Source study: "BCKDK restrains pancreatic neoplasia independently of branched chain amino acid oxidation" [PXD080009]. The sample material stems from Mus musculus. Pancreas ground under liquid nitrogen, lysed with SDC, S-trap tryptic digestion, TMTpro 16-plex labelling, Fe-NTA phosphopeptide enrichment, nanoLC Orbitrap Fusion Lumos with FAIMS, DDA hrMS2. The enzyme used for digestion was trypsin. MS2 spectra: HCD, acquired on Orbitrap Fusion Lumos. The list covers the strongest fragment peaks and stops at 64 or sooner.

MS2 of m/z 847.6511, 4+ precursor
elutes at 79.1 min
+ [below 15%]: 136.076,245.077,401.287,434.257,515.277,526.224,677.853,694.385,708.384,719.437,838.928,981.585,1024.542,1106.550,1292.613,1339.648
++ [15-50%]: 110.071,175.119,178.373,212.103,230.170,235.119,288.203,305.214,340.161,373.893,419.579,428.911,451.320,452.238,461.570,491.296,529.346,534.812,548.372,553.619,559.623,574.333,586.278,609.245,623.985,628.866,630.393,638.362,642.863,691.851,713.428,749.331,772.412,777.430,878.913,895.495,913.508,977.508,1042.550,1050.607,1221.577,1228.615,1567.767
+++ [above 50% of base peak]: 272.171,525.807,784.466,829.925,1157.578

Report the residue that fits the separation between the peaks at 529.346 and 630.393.
Gap: 101.047 | Match: threonine (T) | Residue mass: 101.048

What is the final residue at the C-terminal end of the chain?
Arginine, i.e. R.

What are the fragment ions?
175.119 = y_1 +R, 288.203 = y_2 +I, 401.287 = y_3 +I, 529.346 = y_4 +Q, 630.393 = y_5 +T, 777.430 = y_6 +M(ox), 977.508 = y_8 +EA, 1106.550 = y_9 +E, 1221.577 = y_10 +D, 1292.613 = y_11 +A, 434.257 = b_1 +(tmtpro)-E, 981.585 = b_3 +K(tmtpro)D, 491.296 = b_3(2+), 691.851 = b_6(2+) +S(ph)PH, 461.570 = b_6(3+), 878.913 = b_9(2+) +MQD, 586.278 = b_9(3+), 713.428 = y_6-CH4SO, 784.466 = y_7-CH4SO, 913.508 = y_8-CH4SO, 1042.550 = y_9-CH4SO, 1157.578 = y_10-CH4SO, 1567.767 = y_14-CH4SO, 1050.607 = b_4-H3PO4, 525.807 = b_4-H3PO4(2+), 1228.615 = b_5-NH3, 574.333 = b_5-H3PO4(2+), 642.863 = b_6-H3PO4(2+), 708.384 = b_7-H3PO4(2+), 772.412 = b_8-H3PO4(2+), 829.925 = b_9-H3PO4(2+), 212.103 = int(PN), 235.119 = int(PH), 245.077 = int(DE), 340.161 = int(PNQ), 526.224 = int(PNQAD), 609.245 = int(PHMQD), 110.071 = Imm-H, 305.214 = intact tag

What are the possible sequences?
{"(tmtpro)-EK(tmtpro)DS(ph)PHMQDPNQADEEAM(ox)TQIIR": 0.99}

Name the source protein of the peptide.
Nuclear transcription factor Y subunit alpha (Nfya, P23708), residues 322 to 344.

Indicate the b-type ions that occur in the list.
b1, b3, b6 and b9.

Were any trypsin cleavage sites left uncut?
1, on the C-terminal side of K2.